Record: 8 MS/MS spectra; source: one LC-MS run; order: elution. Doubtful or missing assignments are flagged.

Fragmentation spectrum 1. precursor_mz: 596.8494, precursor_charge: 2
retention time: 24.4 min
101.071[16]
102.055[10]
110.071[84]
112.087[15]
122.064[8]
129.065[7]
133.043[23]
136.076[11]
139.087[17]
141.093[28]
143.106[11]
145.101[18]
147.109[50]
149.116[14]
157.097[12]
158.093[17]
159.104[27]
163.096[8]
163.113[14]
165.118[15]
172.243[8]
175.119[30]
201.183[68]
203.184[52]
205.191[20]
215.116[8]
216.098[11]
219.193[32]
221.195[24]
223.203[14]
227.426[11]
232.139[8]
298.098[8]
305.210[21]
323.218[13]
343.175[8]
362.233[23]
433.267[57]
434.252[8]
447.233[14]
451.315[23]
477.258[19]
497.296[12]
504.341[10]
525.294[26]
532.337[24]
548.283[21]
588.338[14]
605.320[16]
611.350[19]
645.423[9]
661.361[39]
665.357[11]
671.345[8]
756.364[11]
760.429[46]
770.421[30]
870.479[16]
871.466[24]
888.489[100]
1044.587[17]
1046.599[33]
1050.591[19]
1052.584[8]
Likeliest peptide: (itraq8)-QVLTSQGR
Probability correct: 90%
PTMs: an iTRAQ 8-plex tag on the N-terminus | Elemental formula: C43[13C]7H89N16[15N]O16 | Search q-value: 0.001 | Organism: Capra hircus | Observed mass: 1191.684 Da | Order not shown by the fragments: S5-Q6
Fragment ions: y_1 +R at 175.119, y_2 +G at 232.139, y_4 +SQ at 447.233, y_5 +T at 548.283, y_6 +L at 661.361, y_7 +V at 760.429, b_1 +(itraq8)-Q at 433.267, b_2 +V at 532.337, b_3 +L at 645.423, y_1-NH3 at 158.093, y_2-NH3 at 215.116, y_3-NH3 at 343.175, a_2 at 504.341, prec-NH3++ at 588.338, immonium Q at 101.071, immonium R-NH3 at 112.087, whole tag at 305.210

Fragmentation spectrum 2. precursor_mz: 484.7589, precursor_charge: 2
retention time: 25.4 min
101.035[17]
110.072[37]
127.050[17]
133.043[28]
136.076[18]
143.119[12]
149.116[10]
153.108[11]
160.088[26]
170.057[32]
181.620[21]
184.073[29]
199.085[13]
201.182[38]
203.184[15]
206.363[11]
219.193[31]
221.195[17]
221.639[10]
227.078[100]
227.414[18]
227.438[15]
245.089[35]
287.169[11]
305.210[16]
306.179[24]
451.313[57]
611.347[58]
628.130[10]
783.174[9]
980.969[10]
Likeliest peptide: none found
Observed mass: 967.503 Da

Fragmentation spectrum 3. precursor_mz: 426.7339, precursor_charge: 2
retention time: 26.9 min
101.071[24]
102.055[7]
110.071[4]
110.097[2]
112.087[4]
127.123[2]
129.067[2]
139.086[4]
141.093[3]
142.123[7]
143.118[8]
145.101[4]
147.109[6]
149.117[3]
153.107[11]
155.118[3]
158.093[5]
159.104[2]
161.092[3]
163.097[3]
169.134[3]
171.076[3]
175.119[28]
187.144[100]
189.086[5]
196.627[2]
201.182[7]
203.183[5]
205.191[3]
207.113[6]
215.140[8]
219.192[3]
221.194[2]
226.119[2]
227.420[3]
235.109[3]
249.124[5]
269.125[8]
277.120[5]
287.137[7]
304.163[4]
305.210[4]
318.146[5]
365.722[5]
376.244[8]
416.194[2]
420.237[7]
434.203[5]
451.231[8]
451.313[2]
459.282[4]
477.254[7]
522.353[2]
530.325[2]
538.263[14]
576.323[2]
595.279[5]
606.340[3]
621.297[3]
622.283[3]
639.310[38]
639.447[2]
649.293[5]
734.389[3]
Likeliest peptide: unknown
Observed mass: 851.453 Da

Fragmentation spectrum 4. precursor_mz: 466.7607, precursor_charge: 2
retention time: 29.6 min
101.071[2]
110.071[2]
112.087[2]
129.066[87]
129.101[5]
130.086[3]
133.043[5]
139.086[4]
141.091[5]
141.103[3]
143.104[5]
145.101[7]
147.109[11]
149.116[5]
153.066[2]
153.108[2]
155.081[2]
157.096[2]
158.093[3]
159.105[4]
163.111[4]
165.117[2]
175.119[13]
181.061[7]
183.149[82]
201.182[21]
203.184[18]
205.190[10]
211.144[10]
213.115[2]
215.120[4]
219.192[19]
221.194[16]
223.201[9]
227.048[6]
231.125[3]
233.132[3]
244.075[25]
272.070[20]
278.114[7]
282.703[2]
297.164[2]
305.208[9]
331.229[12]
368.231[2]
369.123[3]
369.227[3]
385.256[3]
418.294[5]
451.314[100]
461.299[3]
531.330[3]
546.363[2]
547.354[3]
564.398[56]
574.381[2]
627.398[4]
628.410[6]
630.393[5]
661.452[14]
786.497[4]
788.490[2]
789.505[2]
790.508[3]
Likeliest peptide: no peptide assigned
Observed mass: 931.507 Da

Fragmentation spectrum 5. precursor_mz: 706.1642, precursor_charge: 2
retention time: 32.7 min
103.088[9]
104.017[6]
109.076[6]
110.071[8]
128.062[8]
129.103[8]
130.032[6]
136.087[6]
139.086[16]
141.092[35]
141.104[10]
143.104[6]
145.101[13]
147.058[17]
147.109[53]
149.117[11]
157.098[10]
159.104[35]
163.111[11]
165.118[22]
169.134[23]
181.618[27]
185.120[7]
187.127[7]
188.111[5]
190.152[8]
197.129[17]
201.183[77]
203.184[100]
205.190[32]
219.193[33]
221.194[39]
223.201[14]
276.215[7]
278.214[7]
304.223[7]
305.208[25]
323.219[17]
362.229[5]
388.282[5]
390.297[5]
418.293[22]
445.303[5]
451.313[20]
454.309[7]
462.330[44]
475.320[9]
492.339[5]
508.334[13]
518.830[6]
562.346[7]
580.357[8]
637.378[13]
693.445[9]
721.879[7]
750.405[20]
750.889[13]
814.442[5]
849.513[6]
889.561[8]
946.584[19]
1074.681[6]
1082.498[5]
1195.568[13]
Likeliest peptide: unassigned
Observed mass: 1410.314 Da

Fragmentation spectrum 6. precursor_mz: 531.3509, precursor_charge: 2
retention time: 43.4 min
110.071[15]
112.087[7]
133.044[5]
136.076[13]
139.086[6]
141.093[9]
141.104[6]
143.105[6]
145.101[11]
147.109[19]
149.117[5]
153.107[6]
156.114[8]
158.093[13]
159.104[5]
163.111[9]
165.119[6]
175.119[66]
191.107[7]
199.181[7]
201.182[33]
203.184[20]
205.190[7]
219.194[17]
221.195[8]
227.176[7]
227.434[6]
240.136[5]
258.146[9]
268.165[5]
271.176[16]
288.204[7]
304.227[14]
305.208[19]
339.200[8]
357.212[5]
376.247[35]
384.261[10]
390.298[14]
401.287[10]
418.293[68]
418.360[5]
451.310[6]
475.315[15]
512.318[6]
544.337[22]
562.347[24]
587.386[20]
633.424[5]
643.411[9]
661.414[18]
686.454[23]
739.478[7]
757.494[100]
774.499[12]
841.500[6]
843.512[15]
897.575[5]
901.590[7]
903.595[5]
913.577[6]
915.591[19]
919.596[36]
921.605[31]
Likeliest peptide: (itraq8)-IGSVLLR
Probability correct: 45%
Next best: (itraq8)-GISVLLR (30%)
Observed mass: 1060.687 Da
Fragment ions (best match): y_1 +R at 175.119, y_2 +L at 288.204, y_3 +L at 401.287, y_5 +SV at 587.386, b_1 +(itraq8)-I at 418.293, b_2 +G at 475.315, b_3 +S at 562.347, b_4 +V at 661.414, b_5 +L at 774.499, y_1-NH3 at 158.093, y_2-NH3 at 271.176, y_3-NH3 at 384.261, b_3-H2O at 544.337, b_4-H2O at 643.411, a_1 at 390.298, a_4 at 633.424, internal GSVL at 357.212, immonium R-NH3 at 112.087

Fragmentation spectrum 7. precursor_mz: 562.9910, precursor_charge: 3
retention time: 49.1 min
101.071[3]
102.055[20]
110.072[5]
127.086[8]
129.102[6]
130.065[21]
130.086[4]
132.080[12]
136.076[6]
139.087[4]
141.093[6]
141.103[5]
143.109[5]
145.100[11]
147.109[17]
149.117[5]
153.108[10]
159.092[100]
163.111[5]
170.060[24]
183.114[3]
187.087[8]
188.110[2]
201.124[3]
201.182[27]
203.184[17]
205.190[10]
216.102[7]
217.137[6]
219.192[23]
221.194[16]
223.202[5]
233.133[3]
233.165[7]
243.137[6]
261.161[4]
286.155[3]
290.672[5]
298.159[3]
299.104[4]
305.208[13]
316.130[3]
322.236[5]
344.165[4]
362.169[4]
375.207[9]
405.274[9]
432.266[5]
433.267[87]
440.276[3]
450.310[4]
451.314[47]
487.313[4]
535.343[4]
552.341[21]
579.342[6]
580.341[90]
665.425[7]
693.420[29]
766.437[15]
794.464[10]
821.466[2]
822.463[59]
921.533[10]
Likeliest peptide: (itraq8)-QFLEVWEK(itraq8)
Probability correct: 75%
Observed mass: 1685.951 Da
Fragment ions: y_1 +K(itraq8) at 451.314, y_3 +WE at 766.437, b_1 +(itraq8)-Q at 433.267, b_2 +F at 580.341, b_3 +L at 693.420, b_4 +E at 822.463, b_5 +V at 921.533, y_3-NH3++ at 375.207, a_1 at 405.274, a_2 at 552.341, a_3 at 665.425, a_4 at 794.464, internal FL-CO at 233.165, internal FL at 261.161, internal VW at 286.155, internal WE at 316.130, immonium Q at 101.071, immonium E at 102.055, immonium W at 159.092

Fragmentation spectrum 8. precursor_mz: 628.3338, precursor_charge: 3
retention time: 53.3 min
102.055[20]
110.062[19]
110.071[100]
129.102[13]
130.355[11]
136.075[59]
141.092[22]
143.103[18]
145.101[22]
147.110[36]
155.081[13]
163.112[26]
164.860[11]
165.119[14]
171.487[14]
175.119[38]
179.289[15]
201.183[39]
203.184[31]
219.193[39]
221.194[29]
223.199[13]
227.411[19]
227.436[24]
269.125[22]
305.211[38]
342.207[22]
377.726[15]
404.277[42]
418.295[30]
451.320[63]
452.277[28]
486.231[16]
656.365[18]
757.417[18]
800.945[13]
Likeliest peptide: no reliable match
Observed mass: 1881.980 Da

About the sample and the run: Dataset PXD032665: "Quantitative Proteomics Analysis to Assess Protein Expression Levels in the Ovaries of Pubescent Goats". This one is from Capra hircus. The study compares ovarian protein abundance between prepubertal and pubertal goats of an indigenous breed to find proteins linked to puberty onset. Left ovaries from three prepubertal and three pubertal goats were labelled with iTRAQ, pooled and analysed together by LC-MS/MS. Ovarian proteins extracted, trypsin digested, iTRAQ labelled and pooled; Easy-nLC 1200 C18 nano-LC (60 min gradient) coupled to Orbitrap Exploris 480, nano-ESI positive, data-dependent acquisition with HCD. The protease used was trypsin.